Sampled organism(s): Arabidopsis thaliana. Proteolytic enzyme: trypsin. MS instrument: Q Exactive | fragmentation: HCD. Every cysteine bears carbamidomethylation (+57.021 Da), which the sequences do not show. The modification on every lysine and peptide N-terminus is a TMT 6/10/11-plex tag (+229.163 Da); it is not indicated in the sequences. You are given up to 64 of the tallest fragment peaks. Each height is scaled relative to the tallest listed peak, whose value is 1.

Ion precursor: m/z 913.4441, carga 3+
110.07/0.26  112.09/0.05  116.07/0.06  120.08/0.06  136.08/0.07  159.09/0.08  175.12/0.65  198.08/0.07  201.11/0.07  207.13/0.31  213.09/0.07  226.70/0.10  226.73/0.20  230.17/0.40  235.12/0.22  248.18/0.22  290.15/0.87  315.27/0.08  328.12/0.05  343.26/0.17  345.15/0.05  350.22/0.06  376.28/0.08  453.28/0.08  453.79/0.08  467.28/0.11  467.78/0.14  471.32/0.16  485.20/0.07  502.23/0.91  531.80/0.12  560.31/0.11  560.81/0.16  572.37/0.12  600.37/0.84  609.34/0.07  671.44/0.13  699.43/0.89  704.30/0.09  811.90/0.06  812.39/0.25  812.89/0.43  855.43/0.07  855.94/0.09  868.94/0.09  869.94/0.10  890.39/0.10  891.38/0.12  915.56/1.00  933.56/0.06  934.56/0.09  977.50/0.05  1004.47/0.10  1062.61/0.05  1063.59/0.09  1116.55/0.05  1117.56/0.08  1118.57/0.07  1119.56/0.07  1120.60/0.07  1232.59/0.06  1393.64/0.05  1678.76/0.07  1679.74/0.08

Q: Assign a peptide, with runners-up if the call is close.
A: IQEVPHEGPMCDLLWSDPDDR - high

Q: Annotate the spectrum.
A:
mz,ion
110.07,Imm-H
112.09,Imm-R-NH3
159.09,Imm-W
175.12,y1
207.13,internal PH-CO
213.09,internal DP
230.17,intact tag
235.12,internal PH
290.15,y2
315.27,a1
328.12,internal DPD
343.26,b1
467.28,b6²⁺
471.32,b2
485.20,y4-NH3
502.23,y4
531.80,b7²⁺
560.31,b8²⁺
572.37,a3
600.37,b3
671.44,a4
699.43,b4
704.30,y6
811.90,b12²⁺
890.39,y7
891.38,y7 M+1
933.56,b6
1062.61,b7
1116.55,y9

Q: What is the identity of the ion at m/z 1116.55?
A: m/z 1116.55 = y9; the last 9 residues (LLWSDPDDR), charge 1+.